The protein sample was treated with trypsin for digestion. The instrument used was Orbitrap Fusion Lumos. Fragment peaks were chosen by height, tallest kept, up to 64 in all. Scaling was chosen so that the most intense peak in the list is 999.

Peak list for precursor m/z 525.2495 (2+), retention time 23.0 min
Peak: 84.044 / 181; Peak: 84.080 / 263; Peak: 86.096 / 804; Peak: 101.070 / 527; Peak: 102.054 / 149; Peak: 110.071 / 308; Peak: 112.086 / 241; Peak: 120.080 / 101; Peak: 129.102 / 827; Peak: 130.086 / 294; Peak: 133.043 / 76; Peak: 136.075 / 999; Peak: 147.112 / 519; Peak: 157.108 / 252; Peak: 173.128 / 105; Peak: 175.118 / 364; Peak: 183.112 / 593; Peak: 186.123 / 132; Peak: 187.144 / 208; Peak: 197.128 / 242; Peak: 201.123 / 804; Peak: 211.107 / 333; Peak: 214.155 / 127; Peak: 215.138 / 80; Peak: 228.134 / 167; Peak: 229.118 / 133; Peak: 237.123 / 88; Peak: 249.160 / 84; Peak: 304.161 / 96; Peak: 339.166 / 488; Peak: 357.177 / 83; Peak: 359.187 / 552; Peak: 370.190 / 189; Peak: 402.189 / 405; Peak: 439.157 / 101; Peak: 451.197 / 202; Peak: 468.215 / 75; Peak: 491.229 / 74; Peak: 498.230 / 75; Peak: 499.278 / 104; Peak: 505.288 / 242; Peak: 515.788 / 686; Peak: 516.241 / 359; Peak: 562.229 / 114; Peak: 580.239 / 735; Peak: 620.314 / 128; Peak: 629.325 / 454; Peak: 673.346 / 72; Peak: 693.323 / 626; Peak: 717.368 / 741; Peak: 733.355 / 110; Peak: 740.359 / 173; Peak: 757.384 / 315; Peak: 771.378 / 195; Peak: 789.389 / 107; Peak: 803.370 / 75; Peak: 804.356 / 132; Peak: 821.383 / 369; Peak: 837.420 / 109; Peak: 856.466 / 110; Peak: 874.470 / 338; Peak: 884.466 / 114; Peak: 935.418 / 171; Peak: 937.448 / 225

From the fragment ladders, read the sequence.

The precursor has m/z 525.2495 and charge 2+, which gives a neutral mass of 1048.484 Da.

In the y series, reading runs from the C-terminus and begins at water plus a proton (19.018):
y1 175.118: +156.100 = R
y2 304.161: +129.043 = E
y3 451.197: +147.036 = M(+15.99)
y4 580.239: +129.042 = E
y5 693.323: +113.084 = L/I
y6 821.383: +128.060 = Q
From the last y ion to the intact peptide (MH+): 228.11 = a gap that could be D + L/I, or E + V, or M + P

We read the b series from the N-terminus, starting from a proton (1.007):
b2 229.118: +228.111 = a gap that could be D + L/I, or E + V, or M + P
b3 357.177: +128.059 = Q

These singly charged ions give only part of the sequence: [gap 228.111]QLEM[Oxidation]ER. Any L could be I.

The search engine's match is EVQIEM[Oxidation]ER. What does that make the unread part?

Gap 228.111 -> EV (228.111)
Whole peptide: calculated 1048.486 Da, measured 1048.484.

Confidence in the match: 99%
Interpreted peaks: {"imm(E-H2O)": 84.044, "imm(L/I)": 86.096, "imm(Q)": 101.070, "a_1": 102.054, "imm(R-NH3)": 112.086, "y_1-H2O": 157.108, "y_1": 175.118, "a_2": 201.123, "b_2-H2O": 211.107, "b_2": 229.118, "y_2": 304.161, "b_3-H2O": 339.166, "b_3": 357.177, "y_6-H2O^2+": 402.189, "y_3": 451.197, "precursor-H2O^2+": 516.241, "y_4-H2O": 562.229, "y_4": 580.239, "y_5-CH4SO": 629.325, "y_5": 693.323, "y_6-CH4SO": 757.384, "y_6-H2O": 803.370, "y_6-NH3": 804.356, "y_6": 821.383}